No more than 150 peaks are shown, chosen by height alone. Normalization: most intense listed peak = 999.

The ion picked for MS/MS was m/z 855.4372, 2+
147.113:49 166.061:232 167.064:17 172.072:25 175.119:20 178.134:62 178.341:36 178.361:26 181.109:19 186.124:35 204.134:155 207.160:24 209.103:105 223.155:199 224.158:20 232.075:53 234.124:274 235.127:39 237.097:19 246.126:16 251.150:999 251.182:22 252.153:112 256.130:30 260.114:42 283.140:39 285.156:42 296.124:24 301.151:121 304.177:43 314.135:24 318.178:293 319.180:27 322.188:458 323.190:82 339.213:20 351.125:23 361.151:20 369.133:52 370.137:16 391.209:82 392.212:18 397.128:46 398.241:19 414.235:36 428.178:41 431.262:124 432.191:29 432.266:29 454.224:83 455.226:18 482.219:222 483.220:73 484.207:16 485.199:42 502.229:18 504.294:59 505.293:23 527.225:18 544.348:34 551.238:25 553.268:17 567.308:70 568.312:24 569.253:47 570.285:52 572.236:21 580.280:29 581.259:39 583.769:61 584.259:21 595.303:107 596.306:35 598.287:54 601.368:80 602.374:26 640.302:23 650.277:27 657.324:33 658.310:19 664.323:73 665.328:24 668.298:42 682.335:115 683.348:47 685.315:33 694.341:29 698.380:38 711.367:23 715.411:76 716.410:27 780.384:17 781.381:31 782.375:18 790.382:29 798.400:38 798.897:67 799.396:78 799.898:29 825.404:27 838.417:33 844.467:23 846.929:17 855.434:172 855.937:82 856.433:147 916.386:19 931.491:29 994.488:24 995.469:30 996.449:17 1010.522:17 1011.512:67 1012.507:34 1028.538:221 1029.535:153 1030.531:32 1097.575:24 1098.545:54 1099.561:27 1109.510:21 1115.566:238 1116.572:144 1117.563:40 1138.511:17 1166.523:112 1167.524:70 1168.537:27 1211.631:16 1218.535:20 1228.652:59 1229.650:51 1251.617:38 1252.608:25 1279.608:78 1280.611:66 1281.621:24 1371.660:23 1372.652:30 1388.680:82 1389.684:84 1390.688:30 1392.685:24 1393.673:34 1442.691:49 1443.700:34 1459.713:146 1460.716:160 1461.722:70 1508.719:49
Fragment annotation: 147.113 is y1; 204.134 is y2; 318.178 is y3; 431.262 is y4; 544.348 is y5; 601.368 is y6; 715.411 is y7; 844.467 is y8; 931.491 is y9; 1028.538 is y10; 1115.566 is y11; 1228.652 is y12; 1388.680 is y13; 1459.713 is y14; 798.897 is y15(2+); 251.150 is b2; 322.188 is b3; 482.219 is b4; 595.303 is b5; 682.335 is b6; 995.469 is b9; 1109.510 is b10; 1166.523 is b11; 583.769 is b11(2+); 1279.608 is b12; 640.302 is b12(2+); 1392.685 is b13; 186.124 is y2-18; 301.151 is y3-17; 414.235 is y4-17; 698.380 is y7-17; 1010.522 is y10-18; 1011.512 is y10-17; 1097.575 is y11-18; 1098.545 is y11-17; 1211.631 is y12-17; 1371.660 is y13-17; 1442.691 is y14-17; 790.382 is y15-17(2+); 304.177 is b3-18; 664.323 is b6-18; 223.155 is a2; 454.224 is a4; 567.308 is a5; 1251.617 is a12; 846.929 is prec-17(2+); 855.434 is prec(2+); 172.072 is int(NG); 181.109 is int(HA-28); 209.103 is int(HA); 232.075 is int(AC(cam)); 285.156 is int(NGL); 296.124 is int(PSE-18); 314.135 is int(PSE); 369.133 is int(HAC(cam)); 398.241 is int(NGLI); 428.178 is int(PSEN); 432.191 is int(AC(cam)IS); 485.199 is int(PSENG); 598.287 is int(PSENGL); 224.158 is a2+i; 252.153 is b2+i; 319.180 is y3+i; 323.190 is b3+i; 370.137 is int(HAC(cam))+i; 432.266 is y4+i; 455.226 is a4+i; 483.220 is b4+i; 568.312 is a5+i; 596.306 is b5+i; 602.374 is y6+i; 665.328 is b6-18+i; 716.410 is y7+i; 799.396 is y15(2+)+i; 799.898 is y15(2+)+2i; 855.937 is prec(2+)+i; 856.433 is prec(2+)+2i; 1012.507 is y10-17+i; 1029.535 is y10+i; 1030.531 is y10+2i; 1116.572 is y11+i; 1167.524 is b11+i; 1168.537 is b11+2i; 1229.650 is y12+i; 1280.611 is b12+i; 1281.621 is b12+2i; 1372.652 is y13-17+i; 1389.684 is y13+i; 1390.688 is y13+2i; 1443.700 is y14-17+i; 1460.716 is y14+i; 1461.722 is y14+2i
Sequence: LHAC(cam)ISPSENGLINGK
Probability: 99%
Error: +1.9 ppm

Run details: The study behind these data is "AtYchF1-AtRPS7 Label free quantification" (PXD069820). The sample analysed here came from Arabidopsis thaliana. Sample conditions: material: whole seedlings; time: 11 days old. Digest: trypsin. The spectra come from Orbitrap Fusion Lumos, and fragmentation was by HCD.